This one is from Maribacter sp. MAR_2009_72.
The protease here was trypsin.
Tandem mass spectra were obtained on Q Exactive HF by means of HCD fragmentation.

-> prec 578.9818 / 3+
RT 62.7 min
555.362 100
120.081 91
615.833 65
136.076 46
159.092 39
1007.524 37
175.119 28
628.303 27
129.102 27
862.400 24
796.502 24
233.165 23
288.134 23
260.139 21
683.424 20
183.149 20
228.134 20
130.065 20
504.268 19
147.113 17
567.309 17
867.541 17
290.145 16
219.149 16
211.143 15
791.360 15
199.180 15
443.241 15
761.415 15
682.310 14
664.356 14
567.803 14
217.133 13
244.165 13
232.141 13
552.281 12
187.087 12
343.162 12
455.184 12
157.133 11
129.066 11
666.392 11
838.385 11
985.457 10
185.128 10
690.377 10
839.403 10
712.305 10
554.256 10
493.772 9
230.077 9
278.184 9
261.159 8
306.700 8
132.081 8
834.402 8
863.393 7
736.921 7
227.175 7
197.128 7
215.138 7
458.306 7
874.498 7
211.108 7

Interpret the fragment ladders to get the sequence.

The neutral mass of the precursor (m/z 578.9818, 3+) is 1733.924 Da.

y series from the C-terminal end, starting value H2O + H+ (19.018):
y1 175.119: +156.101 = R
y2 232.141: +57.022 = G
y4 458.306: +226.165 = a mass that would fit L/I + L/I
y5 555.362: +97.056 = P
y6 683.424: +128.062 = Q
y7 796.502: +113.078 = L/I
y8 867.541: +71.039 = A
Subtracting the last y ion from MH+: 867.39 = an unresolved gap

Starting from a proton (1.007), the b series reads from the N-terminus:
b2 228.134: +227.127 = perhaps A + R, or L/I + N, or Q + V (order unknown)
b? 554.256: +326.122 = a mass that would fit Y + Y
b? 682.310: +128.054 = Q

Between the cleavages of b 682.310 and y 867.541, by the precursor mass: 186.09 = W

From these steps alone: (227.127 Da)(326.122 Da)QWALQP(226.165 Da)GR. L is written for L/I.

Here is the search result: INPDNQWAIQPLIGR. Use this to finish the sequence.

227.127: IN, 227.127 by calculation
326.122: PDN, 326.123 by calculation
226.165: LI, 226.168 by calculation
Its calculated mass is 1733.921 Da, and the precursor gives 1733.924.

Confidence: confident
Assignments: 175.119: y1+ | 232.141: y2+ | 458.306: y4+ | 555.362: y5+ | 278.184: y5++ | 683.424: y6+ | 796.502: y7+ | 867.541: y8+ | 228.134: b2+ | 554.256: b5+ | 682.310: b6+ | 666.392: y6-NH3+ | 211.108: b2-NH3+ | 712.305: internal-PDNQWA | 159.092: immonium W